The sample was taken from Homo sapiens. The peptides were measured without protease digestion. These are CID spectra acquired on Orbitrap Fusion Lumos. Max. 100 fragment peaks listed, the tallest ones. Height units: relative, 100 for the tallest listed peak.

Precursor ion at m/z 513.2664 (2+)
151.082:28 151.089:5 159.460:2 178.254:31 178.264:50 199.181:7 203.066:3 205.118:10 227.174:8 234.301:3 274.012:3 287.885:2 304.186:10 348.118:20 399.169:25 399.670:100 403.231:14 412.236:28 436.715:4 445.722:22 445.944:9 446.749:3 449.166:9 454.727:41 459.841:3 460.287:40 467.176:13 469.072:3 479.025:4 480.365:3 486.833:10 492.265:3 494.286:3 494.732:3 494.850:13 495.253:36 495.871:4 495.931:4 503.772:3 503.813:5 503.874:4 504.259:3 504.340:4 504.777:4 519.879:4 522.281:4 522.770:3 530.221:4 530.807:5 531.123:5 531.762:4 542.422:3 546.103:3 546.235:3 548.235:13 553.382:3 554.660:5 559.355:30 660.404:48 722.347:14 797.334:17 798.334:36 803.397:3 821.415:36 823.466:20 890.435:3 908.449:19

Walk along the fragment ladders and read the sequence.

A precursor at m/z 513.2664 with charge 2+ means a neutral mass of 1024.518 Da.

y ions: C-terminus first, starting mass water plus a proton (19.018):
y2 205.118: +186.100 = maybe S + V; order not shown
y3 304.186: +99.068 = V
y4 460.287: +156.101 = R
y5 559.355: +99.068 = V
y6 660.404: +101.049 = T
y7 823.466: +163.062 = Y
From the final y ion to the whole peptide (MH+): 202.06 = maybe A + M, or C + V, or D + S; order not shown

b series, N-terminal residue first, counted from a proton (1.007):
b2 203.066: +202.059 = maybe A + M, or C + V, or D + S; order not shown
b4 467.176: +264.110 = maybe T + Y; order not shown
b6 722.347: +255.171 = maybe R + V; order not shown
b7 821.415: +99.068 = V
b8 908.449: +87.034 = S
(MH+ - H2O) less the final b ion: 99.07 = V

These singly charged ions give only part of the sequence: [202.059 Da]YTVRVSV.

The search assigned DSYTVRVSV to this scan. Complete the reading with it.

DS weighs 202.059, for the gap of 202.059.
The whole peptide comes to 1024.519 Da, against 1024.518 measured.

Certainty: 99%
Fragment matches: b2 = 203.066, y2 = 205.118, y3 = 304.186, b3-H2O = 348.118, y7-H2O^2 = 403.231, y7^2 = 412.236, b8-H2O^2 = 445.722, y8-H2O^2 = 446.749, b4-H2O = 449.166, b8^2 = 454.727, y4 = 460.287, b4 = 467.176, precursor-H2O^2 = 504.259, b5-H2O = 548.235, y5 = 559.355, y6 = 660.404, b6 = 722.347, b7-H2O = 803.397, b7 = 821.415, y7 = 823.466, b8-H2O = 890.435, b8 = 908.449